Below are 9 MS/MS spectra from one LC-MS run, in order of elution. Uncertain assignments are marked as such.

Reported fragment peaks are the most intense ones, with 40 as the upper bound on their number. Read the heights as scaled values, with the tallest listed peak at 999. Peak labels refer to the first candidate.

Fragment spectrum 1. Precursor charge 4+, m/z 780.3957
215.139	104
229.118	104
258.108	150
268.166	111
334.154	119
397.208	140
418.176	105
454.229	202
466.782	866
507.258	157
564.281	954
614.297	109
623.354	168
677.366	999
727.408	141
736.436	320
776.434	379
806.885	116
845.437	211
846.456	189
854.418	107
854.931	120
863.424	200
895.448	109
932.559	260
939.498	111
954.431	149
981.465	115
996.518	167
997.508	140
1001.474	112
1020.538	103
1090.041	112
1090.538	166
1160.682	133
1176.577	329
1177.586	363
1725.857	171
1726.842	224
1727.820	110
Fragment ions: 215.14 is b_2 | 229.12 is internal ID | 258.11 is internal AEG | 268.17 is internal PVA | 397.21 is internal PVAE | 418.18 is internal TGC(+57.02)V | 454.23 is internal PVAEG | 507.26 is y_4 | 564.28 is y_5 | 614.30 is b_6-H2O | 677.37 is y_6 | 776.43 is y_7 | 806.89 is b_16++ | 854.42 is b_17-H2O++ | 863.42 is b_17++ | 939.50 is y_8 | 996.52 is y_9 | 1090.04 is b_22++ | 1090.54 is b_22++ iso1 | 1725.86 is b_17
Shortlist:
1. TLTGC(+57.02)VIDSGDGVTHVIPVAEGYVIGSC(+57.02)IK as its M+1 isotope - highly likely
PTMs: carbamidomethylation on C5 and carbamidomethylation on C28 | Order not shown by the fragments: T1-L2, T3-V16, P18-E21, S27-K30

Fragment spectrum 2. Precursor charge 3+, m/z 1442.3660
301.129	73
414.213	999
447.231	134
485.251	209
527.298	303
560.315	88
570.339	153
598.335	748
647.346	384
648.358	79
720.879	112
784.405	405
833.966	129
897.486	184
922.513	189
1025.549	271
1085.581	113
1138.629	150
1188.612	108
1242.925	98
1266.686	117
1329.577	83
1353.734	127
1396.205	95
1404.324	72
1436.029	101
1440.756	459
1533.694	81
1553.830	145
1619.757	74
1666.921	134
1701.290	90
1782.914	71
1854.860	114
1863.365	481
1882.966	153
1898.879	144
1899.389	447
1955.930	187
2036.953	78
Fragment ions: 301.13 is internal HY | 414.21 is b_3 | 447.23 is y_4 | 485.25 is internal HYIA | 527.30 is b_4 | 560.32 is y_5 | 570.34 is a_5 | 598.34 is b_5 | 647.35 is y_6 | 720.88 is y_13++ | 784.41 is y_7 | 833.97 is y_15++ | 897.49 is y_8 | 922.51 is b_8 | 1025.55 is y_9 | 1085.58 is b_9 | 1138.63 is y_10 | 1266.69 is y_11 | 1353.73 is y_12 | 1436.03 is p-NH3+++ | 1440.76 is y_13 | 1533.69 is b_13 | 1553.83 is y_14 | 1619.76 is y_30++ | 1666.92 is y_15 | 1701.29 is y_31++ | 1854.86 is y_34-NH3++ | 1863.37 is y_34++ | 1898.88 is y_35++ | 1899.39 is y_35++ iso1 | 2036.95 is y_37++
Shortlist:
1. IHYIAPNIYC(+57.02)C(+57.02)GAGTAADTEYVTDLISSQIQLHSLNTGR as its M+2 isotope - almost certain
PTMs: carbamidomethylation on C10 and carbamidomethylation on C11 | Order not shown by the fragments: I1-H2, P6-I8, C10-A13, G14-D24, N36-R39

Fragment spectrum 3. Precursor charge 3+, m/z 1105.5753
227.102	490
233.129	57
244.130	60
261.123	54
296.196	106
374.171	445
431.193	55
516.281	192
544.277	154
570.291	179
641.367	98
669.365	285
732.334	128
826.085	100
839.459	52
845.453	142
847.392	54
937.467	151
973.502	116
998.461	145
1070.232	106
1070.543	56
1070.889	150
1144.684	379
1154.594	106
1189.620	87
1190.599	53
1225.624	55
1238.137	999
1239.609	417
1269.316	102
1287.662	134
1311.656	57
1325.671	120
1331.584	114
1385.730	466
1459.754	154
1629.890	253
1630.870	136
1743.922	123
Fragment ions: 296.20 is internal PVV | 374.17 is internal PEF | 516.28 is a_5 | 544.28 is b_5 | 570.29 is internal PEFPV | 669.37 is internal PEFPVV | 732.33 is internal PGYEWV | 839.46 is b_8 | 1070.54 is y_18-H2O++ | 1144.68 is y_10 | 1189.62 is y_20++ | 1238.14 is y_21++ | 1287.66 is y_22++ | 1311.66 is b_23++ | 1385.73 is y_24++ | 1629.89 is y_14 | 1743.92 is y_15
Shortlist:
1. GIPEFPVVPGYEWVNPC(+57.02)LDPNKLAYIGLR as its M+1 isotope - highly likely
PTMs: carbamidomethylation on C17 | Order not shown by the fragments: G1-F5, P6-V7, G10-V14, P16-D19, P20-L23, A24-R29

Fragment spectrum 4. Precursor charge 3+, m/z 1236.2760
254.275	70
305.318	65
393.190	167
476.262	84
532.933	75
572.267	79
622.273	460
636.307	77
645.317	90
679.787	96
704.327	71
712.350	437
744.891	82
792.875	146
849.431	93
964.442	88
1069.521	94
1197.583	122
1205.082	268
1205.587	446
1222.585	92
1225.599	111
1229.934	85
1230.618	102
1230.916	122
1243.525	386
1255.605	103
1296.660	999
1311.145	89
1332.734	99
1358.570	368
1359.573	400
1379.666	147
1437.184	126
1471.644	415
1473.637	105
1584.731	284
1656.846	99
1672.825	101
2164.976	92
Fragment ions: 393.19 is y_3 | 572.27 is b_7 | 622.27 is y_11++ | 636.31 is y_5 | 679.79 is y_12++ | 744.89 is b_15-H2O++ | 792.88 is y_14++ | 1197.58 is b_12 | 1205.08 is y_22++ | 1205.59 is y_22++ iso1 | 1229.93 is p-NH3+++ | 1243.53 is y_11 | 1296.66 is b_13 | 1311.15 is y_24++ | 1358.57 is y_12 | 1359.57 is y_12 iso1 | 1379.67 is y_25++ | 1437.18 is y_26++ | 1471.64 is y_13 | 1584.73 is y_14 | 1656.85 is b_32++
Shortlist:
1. AGSAVDAFIDHLVPLLESGDIIIDGGNSEYKDSMR as its M+2 isotope - highly likely
PTMs: none | Order not shown by the fragments: A1-A7, F8-I9, P14-I21, G25-Y30, K31-D32, S33-R35

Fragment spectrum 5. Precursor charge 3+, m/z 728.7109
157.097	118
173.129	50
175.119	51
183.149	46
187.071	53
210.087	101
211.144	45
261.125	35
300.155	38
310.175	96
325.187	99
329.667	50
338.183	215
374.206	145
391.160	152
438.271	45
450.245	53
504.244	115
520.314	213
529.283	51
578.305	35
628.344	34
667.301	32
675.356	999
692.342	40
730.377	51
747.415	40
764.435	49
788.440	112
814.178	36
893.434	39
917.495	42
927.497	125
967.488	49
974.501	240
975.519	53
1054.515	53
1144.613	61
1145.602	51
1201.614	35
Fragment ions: 175.12 is y_1 | 183.15 is internal PL-CO | 187.07 is internal GE | 210.09 is b_2-H2O | 211.14 is internal PL | 261.13 is internal PY | 300.16 is internal LGE | 329.67 is y_6-NH3++ | 338.18 is y_6++ | 374.21 is internal PYL | 391.16 is b_3 | 450.25 is y_4 | 504.24 is b_4 | 578.31 is y_5 | 667.30 is b_5 | 675.36 is y_6 | 788.44 is y_7 | 917.50 is y_8 | 974.50 is y_9 | 1144.61 is y_11
Shortlist:
1. (+43.01)-SPYLYPLYGLGEIPQGFAR - highly likely
PTMs: carbamylation on the N-terminus | Order not shown by the fragments: S1-Y3, P6-Y8, G9-L10, G16-A18

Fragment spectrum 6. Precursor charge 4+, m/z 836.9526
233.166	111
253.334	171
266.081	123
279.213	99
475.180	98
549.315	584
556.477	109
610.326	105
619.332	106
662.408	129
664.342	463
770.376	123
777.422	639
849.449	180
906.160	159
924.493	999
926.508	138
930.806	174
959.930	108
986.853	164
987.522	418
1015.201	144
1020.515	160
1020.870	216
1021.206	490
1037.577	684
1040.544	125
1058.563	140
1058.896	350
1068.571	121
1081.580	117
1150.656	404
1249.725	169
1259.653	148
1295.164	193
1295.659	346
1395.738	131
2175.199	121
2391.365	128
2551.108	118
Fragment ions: 549.32 is y_4 | 664.34 is y_5 | 777.42 is y_6 | 924.49 is y_7 | 986.85 is y_25+++ | 1020.52 is y_26+++ | 1037.58 is y_8 | 1150.66 is y_9 | 1249.73 is y_10
Shortlist:
1. VALTGLTVAEYFRDKEGQDVLLFIDNIFR as its M+2 isotope - more likely than not
2. VALTGLTVAEYFRDKEGQ(+0.98)DVLLFIDNIFR as its M+1 isotope - less likely

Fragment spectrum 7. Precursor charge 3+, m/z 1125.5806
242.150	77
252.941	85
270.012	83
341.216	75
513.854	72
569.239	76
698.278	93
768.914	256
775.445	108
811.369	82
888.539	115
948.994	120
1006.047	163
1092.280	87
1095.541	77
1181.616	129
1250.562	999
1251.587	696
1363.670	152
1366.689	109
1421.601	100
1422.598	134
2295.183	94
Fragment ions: 242.15 is internal LQ | 341.22 is internal NLL | 569.24 is y_4 | 698.28 is y_5 | 768.91 is b_13++ | 775.45 is b_7 | 811.37 is y_6 | 888.54 is b_8 | 948.99 is b_16++ | 1250.56 is y_10 | 1363.67 is y_11
Shortlist:
1. LPVNHTIIYELQDVFNLLPNLDIEDFC(+57.02)K as its M+2 isotope - highly likely
PTMs: carbamidomethylation on C27 | Order not shown by the fragments: L1-I7, Y9-D13, V14-N16, P19-D22, D25-K28

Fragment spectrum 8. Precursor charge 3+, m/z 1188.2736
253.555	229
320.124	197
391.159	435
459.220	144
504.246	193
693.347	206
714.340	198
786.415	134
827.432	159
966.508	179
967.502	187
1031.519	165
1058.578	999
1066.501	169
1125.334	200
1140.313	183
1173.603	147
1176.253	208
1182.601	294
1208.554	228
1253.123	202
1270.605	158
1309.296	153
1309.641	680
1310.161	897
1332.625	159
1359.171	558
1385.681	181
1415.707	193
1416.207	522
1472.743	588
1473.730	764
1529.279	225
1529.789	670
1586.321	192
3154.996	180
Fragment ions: 320.12 is b_3 | 391.16 is b_4 | 504.25 is b_5 | 693.35 is y_12++ | 714.34 is b_7-NH3 | 827.43 is b_8-NH3 | 1031.52 is y_17++ | 1058.58 is y_9 | 1173.60 is y_10 | 1253.12 is y_21++ | 1270.61 is y_11-H2O | 1309.64 is y_22++ | 1359.17 is y_23++ | 1385.68 is y_12 | 1415.71 is y_24++ | 1416.21 is y_24++ iso1 | 1472.74 is y_25++ | 1529.28 is y_26++ | 1529.79 is y_26++ iso1
Shortlist:
1. GFDALLNLVLDNTIEYLRDPDDPLKLSDETR as its M+2 isotope - more likely than not
2. GFDALLN(+0.98)LVLDNTIEYLRDPDDPLKLSDETR as its M+1 isotope - less likely

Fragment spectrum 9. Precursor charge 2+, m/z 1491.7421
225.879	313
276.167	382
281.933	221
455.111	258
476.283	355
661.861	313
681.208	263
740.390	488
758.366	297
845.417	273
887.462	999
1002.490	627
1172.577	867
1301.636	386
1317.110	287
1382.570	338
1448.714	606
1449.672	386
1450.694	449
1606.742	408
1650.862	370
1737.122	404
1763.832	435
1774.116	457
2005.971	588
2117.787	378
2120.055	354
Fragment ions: 276.17 is y_2 | 476.28 is y_4 | 740.39 is y_6 | 758.37 is b_8-H2O | 887.46 is y_7 | 1002.49 is y_8 | 1301.64 is y_11 | 1448.71 is y_12 | 1763.83 is y_15 | 2005.97 is y_17
Shortlist:
1. TLSSSTQASIEIDSLFEGIDFYTSITR as its M+1 isotope - highly likely
PTMs: none | Order not shown by the fragments: T1-I10, E11-I12, D13-L15, E17-I19, Y22-T23, S24-I25, T26-R27

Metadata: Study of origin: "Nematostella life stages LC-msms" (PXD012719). Sample origin: Nematostella vectensis. enzyme=trypsin. Spectra from Q Exactive, fragmentation method HCD.